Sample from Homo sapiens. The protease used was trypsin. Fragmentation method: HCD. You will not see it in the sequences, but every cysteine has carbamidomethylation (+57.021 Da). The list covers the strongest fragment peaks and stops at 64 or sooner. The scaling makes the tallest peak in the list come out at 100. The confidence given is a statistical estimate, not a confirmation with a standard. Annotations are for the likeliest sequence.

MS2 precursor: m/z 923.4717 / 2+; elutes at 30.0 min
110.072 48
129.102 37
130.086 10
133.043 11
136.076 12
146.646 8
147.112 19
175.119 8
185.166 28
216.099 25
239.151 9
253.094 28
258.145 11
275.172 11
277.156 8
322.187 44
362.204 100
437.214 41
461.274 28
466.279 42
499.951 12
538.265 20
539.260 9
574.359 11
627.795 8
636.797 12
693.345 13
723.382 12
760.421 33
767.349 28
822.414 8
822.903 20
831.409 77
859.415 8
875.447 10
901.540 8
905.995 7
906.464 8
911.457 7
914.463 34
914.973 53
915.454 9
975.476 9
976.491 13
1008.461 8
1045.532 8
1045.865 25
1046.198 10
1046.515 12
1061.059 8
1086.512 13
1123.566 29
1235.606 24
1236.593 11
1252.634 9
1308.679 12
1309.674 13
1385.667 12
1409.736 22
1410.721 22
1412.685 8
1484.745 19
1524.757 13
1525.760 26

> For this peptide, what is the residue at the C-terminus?
K, lysine.

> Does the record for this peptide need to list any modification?
Yes. To be listed: deamidation on Q12.

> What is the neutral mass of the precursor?
1844.929 Da, where the mass equals 2 times (m/z − 1.00728).

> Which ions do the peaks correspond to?
147.11 [y1 +K], 275.17 [y2 +Q], 362.20 [y3 +S], 461.27 [y4 +V], 574.36 [y5 +L], 760.42 [y7 +GQ[Deamidated]], 875.45 [y8 +D], 976.49 [y9 +T], 1123.57 [y10 +F], 1308.68 [y12 +GK], 1409.74 [y13 +T], 1524.76 [y14 +D], 831.41 [y15++ +H], 322.19 [b3 +ALH], 437.21 [b4 +D], 538.27 [b5 +T], 723.38 [b7 +GK], 1086.51 [b10 +FTD], 636.80 [b12++ +GQ[Deamidated]], 1385.67 [b13 +L], 693.35 [b13++], 1484.75 [b14 +V], 129.10 [y1-H2O], 130.09 [y1-NH3], 258.15 [y2-NH3], 822.41 [y15-H2O++], 822.90 [y15-NH3++], 627.80 [b12-H2O++], 914.46 [p-H2O++], 914.97 [p-NH3++], 216.10 [int(SQ)], 253.09 [int(HD)], 110.07 [imm(H)], 1309.67 [y12 M+1]

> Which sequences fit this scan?
ALHDTGKFTDGQ[Deamidated]LVSQK, probability 99%

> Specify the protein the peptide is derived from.
Egl nine homolog 1 (EGLN1, Q9GZT9), residues 228 to 244.

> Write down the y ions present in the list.
y1, y2, y3, y4, y5, y7, y8, y9, y10, y12, y13, y14 and y15.

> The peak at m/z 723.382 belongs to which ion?
What appears at m/z 723.382 is b7, namely the first 7 residues (ALHDTGK), charge 1+.